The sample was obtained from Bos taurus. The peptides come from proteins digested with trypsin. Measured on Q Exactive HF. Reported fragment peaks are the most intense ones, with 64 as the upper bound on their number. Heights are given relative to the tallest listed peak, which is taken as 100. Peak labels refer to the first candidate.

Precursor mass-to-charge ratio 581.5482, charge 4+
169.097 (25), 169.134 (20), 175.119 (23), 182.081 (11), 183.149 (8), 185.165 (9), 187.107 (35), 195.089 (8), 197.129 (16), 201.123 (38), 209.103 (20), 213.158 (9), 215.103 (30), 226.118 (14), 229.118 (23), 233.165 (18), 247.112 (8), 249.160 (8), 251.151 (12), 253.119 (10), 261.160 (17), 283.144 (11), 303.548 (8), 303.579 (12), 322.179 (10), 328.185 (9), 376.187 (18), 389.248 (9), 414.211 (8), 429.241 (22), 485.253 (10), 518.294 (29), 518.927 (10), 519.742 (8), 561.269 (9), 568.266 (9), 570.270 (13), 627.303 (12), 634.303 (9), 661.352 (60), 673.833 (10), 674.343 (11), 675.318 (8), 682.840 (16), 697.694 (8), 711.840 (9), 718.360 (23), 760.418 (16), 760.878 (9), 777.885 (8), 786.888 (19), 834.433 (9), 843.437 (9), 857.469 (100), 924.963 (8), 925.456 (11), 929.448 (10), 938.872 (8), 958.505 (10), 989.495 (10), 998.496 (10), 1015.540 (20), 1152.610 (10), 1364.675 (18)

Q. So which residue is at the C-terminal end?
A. Residue: arginine (R).

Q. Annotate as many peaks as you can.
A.
y1 +R	175.119
y3 +TL	389.248
y4 +E	518.294
y5 +E[Methyl]	661.352
y6 +V	760.418
y7 +P	857.469
y7++	429.241
y8 +T	958.505
y9 +G	1015.540
y10 +H	1152.610
y12 +PD	1364.675
y12++	682.840
y13++ +A	718.360
y14++ +H	786.888
y15++ +L	843.437
y16++ +Y	924.963
y17++ +F	998.496
b2 +VD	215.103
b3 +L	328.185
y5-H2O++	322.179
y12-H2O++	673.833
y14-H2O++	777.885
y15-H2O++	834.433
y17-H2O++	989.495
a2	187.107
int. AP	169.097
int. PV-CO	169.134
int. HG	195.089
int. PV	197.129
int. DL-CO	201.123
int. HA	209.103
int. DL	229.118
int. LF-CO	233.165
int. LH	251.151
int. LF	261.160
int. DLF	376.187
int. YLH	414.211
int. YLHA	485.253
y16++ iso1	925.456

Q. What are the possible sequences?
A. VDLFYLHAPDHGTPVE[Methyl]ETLR 0.85